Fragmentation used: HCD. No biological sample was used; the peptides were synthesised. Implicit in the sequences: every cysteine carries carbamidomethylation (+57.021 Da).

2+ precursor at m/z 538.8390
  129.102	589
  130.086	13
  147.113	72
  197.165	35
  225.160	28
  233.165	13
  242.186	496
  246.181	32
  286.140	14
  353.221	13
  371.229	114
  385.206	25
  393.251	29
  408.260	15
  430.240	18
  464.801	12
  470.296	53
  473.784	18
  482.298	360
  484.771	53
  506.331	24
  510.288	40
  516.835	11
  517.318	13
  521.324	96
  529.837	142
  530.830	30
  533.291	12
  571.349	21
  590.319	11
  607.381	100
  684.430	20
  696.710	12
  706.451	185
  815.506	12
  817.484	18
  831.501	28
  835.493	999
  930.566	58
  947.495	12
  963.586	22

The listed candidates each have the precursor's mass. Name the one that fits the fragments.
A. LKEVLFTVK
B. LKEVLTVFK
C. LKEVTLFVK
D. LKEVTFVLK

Answer: C

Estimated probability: 99%
What each peak is: {"147.113": "y1 +K", "246.181": "y2 +V", "393.251": "y3 +F", "506.331": "y4 +L", "607.381": "y5 +T", "706.451": "y6 +V", "835.493": "y7 +E", "963.586": "y8 +K", "482.298": "y8(2+)", "242.186": "b2 +LK", "371.229": "b3 +E", "470.296": "b4 +V", "571.349": "b5 +T", "684.430": "b6 +L", "831.501": "b7 +F", "930.566": "b8 +V", "129.102": "y1-H2O", "130.086": "y1-NH3", "817.484": "y7-H2O", "473.784": "y8-NH3(2+)", "225.160": "b2-NH3", "353.221": "b3-H2O", "529.837": "parent-H2O(2+)"}